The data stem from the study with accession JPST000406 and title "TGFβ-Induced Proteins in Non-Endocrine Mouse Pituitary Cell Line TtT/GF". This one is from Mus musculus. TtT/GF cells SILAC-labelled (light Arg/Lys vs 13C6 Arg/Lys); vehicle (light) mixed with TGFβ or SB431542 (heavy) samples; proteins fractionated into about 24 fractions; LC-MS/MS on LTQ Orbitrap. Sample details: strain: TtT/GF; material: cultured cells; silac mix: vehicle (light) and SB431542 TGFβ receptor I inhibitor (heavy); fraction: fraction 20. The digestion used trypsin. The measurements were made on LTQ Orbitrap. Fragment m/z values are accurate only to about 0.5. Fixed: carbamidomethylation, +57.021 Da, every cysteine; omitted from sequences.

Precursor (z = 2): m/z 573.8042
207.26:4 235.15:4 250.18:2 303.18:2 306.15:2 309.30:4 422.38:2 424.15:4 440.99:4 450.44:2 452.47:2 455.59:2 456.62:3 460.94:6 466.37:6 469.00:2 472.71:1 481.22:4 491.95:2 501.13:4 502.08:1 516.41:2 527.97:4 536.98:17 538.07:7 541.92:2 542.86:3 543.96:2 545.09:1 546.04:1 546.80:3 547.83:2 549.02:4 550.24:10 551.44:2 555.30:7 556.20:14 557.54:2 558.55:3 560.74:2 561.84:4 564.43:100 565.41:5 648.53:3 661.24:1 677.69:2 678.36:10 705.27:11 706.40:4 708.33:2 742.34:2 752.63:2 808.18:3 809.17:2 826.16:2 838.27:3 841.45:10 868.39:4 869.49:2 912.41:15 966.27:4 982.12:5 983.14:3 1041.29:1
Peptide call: YAAYQQLQR(+6.02) - firm, 99%
Modifications: a heavy SILAC label on R9 | Calculated monoisotopic mass: 1145.5925 Da | Mass error: +1.2 ppm | Share of listed intensity explained: 46% | Protein match: Sulfiredoxin-1 (Srxn1, Q9D975) | Protein's organism: Mus musculus | Neutral mass: 1145.594 Da
Labelled peaks: 235.15 = b2 | 306.15 = b3 | 309.30 = y2 | 422.38 = y3 | 550.24 = y4 | 564.43 = prec-H2O++ | 678.36 = y5 | 838.27 = b7 | 841.45 = y6 | 912.41 = y7